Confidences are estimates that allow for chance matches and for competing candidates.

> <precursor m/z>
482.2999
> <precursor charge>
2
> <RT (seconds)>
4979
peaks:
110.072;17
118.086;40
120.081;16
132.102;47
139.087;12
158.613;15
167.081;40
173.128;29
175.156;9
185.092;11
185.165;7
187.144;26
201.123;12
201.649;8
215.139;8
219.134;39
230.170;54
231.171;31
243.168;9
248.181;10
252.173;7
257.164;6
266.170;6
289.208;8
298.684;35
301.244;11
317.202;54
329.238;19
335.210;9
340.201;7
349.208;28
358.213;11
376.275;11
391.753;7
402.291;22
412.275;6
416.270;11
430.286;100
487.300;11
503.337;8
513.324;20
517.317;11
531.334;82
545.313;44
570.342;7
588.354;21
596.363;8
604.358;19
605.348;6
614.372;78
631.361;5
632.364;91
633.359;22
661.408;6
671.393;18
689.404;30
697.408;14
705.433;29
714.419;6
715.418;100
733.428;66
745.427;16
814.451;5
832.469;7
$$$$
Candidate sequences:
  (+229.16)-SLTTTLV | 95%
Mods: a TMT 6/10/11-plex tag on the N-terminus
Theoretical neutral mass: 962.5851 Da
Precursor mass error: +0.2 ppm
Matched intensity: 48%
Backbone bonds with an ion: 5 of 6
Peaks accounted for:
| m/z | ion |
|---|---|
| 118.086 | y1 +V |
| 231.171 | y2 +L |
| 317.202 | b1 +(+229.16)-S |
| 430.286 | b2 +L |
| 531.334 | b3 +T |
| 733.428 | b5 +TT |
| 412.275 | b2-H2O |
| 513.324 | b3-H2O |
| 614.372 | b4-H2O |
| 715.418 | b5-H2O |
| 289.208 | a1 |
| 402.291 | a2 |
| 503.337 | a3 |
| 705.433 | a5 |
| 187.144 | internal LT-CO |
| 215.139 | internal LT |
| 230.170 | tag ion |

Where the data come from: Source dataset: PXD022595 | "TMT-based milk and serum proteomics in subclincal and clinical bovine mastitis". Taxon: Bos taurus. The proteins underwent trypsin digestion. The mass spectrometer used for acquisition was Q Exactive.